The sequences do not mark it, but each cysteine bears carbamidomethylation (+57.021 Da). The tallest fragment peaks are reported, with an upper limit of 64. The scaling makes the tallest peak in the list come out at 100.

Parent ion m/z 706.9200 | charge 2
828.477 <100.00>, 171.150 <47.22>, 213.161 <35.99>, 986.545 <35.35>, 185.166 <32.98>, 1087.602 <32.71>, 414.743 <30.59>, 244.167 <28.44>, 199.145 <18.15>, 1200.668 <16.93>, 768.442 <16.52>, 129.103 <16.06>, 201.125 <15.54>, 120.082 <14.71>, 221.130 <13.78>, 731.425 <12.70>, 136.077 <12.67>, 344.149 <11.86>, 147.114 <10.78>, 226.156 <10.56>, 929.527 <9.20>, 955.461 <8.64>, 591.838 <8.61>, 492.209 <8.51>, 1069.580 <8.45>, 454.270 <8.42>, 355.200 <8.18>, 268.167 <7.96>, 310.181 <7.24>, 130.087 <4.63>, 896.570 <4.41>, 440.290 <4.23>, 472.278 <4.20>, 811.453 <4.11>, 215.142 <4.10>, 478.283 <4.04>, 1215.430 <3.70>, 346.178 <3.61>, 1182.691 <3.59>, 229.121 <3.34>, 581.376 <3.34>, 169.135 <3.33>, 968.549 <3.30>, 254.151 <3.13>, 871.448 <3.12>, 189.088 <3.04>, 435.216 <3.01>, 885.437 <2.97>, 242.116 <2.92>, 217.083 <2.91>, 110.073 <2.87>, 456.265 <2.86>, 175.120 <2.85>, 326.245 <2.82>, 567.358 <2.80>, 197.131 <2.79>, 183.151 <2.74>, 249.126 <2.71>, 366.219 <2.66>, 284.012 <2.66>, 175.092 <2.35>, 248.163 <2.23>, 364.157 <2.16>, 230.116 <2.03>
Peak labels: 175.120 y1, 478.283 y4, 731.425 y7, 366.219 y7++, 828.477 y8, 414.743 y8++, 929.527 y9, 986.545 y10, 1087.602 y11, 1200.668 y12, 213.161 b2, 326.245 b3, 811.453 y8-NH3, 456.265 y9-H2O++, 968.549 y10-H2O, 1069.580 y11-H2O, 1182.691 y12-H2O, 591.838 y12-H2O++, 567.358 b6-H2O, 185.166 a2, 197.131 int. LT-H2O, 215.142 int. LT, 254.151 int. PGV, 120.082 immonium F
Candidates: {"VILTGTPPGVGVFR": 0.99}
PTMs: none | Order taken from the database: V1-I2, P8-V10, G11-F13

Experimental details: The sample was obtained from Homo sapiens. Fragmentation method: HCD.